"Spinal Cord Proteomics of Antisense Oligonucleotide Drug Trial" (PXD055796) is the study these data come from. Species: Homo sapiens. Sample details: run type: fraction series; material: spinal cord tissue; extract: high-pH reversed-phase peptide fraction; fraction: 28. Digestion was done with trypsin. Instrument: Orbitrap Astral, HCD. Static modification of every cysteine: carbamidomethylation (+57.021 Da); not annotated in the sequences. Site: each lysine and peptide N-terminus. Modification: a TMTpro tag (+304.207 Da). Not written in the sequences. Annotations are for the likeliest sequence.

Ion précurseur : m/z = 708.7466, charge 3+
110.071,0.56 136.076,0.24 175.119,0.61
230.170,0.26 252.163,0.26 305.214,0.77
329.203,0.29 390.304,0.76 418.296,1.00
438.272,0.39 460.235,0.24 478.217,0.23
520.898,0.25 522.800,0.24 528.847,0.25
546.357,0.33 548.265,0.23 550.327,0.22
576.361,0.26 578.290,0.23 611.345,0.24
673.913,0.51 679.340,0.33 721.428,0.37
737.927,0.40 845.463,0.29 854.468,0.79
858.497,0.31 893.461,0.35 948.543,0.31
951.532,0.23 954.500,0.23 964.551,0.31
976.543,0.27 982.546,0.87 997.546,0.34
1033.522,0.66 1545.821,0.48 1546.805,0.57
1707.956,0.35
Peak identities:
175.119 → y1
305.214 → tag ion
390.304 → a1
418.296 → b1
460.235 → y10-NH3²⁺
546.357 → b5²⁺
578.290 → y6
673.913 → b8²⁺
679.340 → y7
845.463 → y15-NH3²⁺
1033.522 → y11
Best match: LPGSKPASVTSAASSR, 90%
PTMs: only the fixed ones
Monoisotopic mass: 2123.2196 Da
Precursor error: -0.7 ppm
Share of listed intensity explained: 36%
Backbone bonds with an ion: 6 of 15
Source protein: Ubiquitin carboxyl-terminal hydrolase 31 (USP31, Q70CQ4)
Observed mass: 2123.218 Da
Residues the ladder does not order: P2-K5, P6-S8, S11-S15